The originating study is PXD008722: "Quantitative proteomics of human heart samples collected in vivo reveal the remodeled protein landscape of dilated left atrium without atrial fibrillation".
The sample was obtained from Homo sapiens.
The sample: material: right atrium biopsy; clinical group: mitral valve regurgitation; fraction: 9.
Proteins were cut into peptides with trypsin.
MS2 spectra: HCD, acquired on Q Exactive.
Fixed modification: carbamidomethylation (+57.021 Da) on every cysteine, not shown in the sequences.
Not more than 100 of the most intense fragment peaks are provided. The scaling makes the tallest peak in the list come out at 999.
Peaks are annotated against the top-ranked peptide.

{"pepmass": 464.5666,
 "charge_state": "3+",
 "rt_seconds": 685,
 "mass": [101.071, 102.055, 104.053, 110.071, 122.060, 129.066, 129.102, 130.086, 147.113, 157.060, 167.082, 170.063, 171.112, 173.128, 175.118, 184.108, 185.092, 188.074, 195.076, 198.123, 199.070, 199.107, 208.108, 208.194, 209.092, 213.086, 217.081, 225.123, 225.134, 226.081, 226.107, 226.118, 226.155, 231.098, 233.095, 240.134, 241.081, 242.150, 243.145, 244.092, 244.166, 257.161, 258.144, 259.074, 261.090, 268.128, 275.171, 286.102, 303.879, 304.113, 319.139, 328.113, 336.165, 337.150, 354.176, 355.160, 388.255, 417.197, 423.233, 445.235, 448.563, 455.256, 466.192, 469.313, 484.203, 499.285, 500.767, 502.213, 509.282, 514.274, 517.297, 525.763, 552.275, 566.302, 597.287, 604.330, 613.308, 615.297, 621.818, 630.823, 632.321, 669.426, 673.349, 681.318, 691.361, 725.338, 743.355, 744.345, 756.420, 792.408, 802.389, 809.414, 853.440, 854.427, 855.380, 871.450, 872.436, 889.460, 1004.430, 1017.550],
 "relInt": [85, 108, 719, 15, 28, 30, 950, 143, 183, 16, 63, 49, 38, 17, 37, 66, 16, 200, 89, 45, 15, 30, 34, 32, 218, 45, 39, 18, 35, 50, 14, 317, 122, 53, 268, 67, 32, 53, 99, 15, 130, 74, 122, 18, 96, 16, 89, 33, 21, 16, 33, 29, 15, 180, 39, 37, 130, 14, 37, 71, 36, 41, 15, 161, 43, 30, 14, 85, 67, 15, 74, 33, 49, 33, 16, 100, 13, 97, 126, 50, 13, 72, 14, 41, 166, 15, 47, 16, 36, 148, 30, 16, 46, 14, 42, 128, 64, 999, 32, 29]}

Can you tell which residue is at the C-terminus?
Residue: lysine (K).

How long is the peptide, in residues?
Number of residues: 12.

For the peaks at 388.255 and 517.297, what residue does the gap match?
The difference is 129.042, which corresponds to glutamate (E), residue mass 129.043.

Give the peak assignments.
147.113 y1 +K, 275.171 y2 +Q, 388.255 y3 +L, 517.297 y4 +E, 604.330 y5 +S, 691.361 y6 +S, 792.408 y7 +T, 889.460 y8 +P, 445.235 y8++, 1017.550 y9 +K, 509.282 y9++, 566.302 y10++ +N, 630.823 y11++ +E, 261.090 b2 +ME, 1004.430 b9, 129.102 y1-H2O, 130.086 y1-NH3, 257.161 y2-H2O, 258.144 y2-NH3, 499.285 y4-H2O, 673.349 y6-H2O, 871.450 y8-H2O, 872.436 y8-NH3, 500.767 y9-NH3++, 621.818 y11-H2O++, 233.095 a2, 171.112 int PT-CO, 199.070 int SE-H2O, 199.107 int PT, 217.081 int SE, 226.081 int EN-H2O, 226.155 int KP, 242.150 int LQ, 243.145 int NK, 244.092 int EN, 286.102 int SSE-H2O, 304.113 int SSE, 417.197 int SSEL, 502.213 int PTSSE, 615.297 int PTSSEL, 101.071 imm Q, 102.055 imm E, 104.053 imm M

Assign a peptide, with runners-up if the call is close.
#1 MENKPTSSELQK (prob. 99%)
Probable second peptide in the scan: EM(+15.99)ASM(+15.99)KEEFTR, charge 3, m/z 464.20; its peaks: 175.118 y1, 423.233 y3, 552.275 y4, 681.318 y5, 809.414 y6